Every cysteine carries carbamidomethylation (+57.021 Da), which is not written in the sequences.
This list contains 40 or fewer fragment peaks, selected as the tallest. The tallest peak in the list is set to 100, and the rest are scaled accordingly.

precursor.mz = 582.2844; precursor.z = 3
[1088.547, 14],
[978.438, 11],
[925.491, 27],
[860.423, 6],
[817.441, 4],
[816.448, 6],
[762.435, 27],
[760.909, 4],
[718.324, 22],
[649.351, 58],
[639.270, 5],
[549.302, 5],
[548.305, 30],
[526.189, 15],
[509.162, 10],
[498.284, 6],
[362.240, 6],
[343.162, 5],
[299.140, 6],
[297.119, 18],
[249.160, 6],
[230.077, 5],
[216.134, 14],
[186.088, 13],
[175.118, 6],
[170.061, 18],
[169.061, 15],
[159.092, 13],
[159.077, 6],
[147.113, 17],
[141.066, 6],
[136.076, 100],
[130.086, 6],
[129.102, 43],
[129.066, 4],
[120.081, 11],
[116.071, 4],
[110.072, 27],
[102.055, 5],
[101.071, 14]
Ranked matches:
1. EGQNDIYYITGESKK (99%)
Calculated mass: 1743.8315 Da | Mass error: -0.1 ppm | Explained intensity: 69% | Bond coverage: 6 of 14 | Neutral mass: 1743.831 Da
Labelled peaks: 101.071 = imm Q; 102.055 = a1; 129.102 = y1-H2O; 130.086 = y1-NH3; 136.076 = imm Y; 147.113 = y1; 159.077 = a2; 169.061 = b2-H2O; 186.088 = internal GQ; 216.134 = internal SK; 230.077 = internal ND; 297.119 = b3-H2O; 343.162 = internal NDI; 362.240 = y3; 526.189 = b5-H2O; 548.305 = y5; 639.270 = b6-H2O; 649.351 = y6; 762.435 = y7; 925.491 = y8

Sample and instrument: Cleaved with trypsin. Note that the instrument was Q Exactive.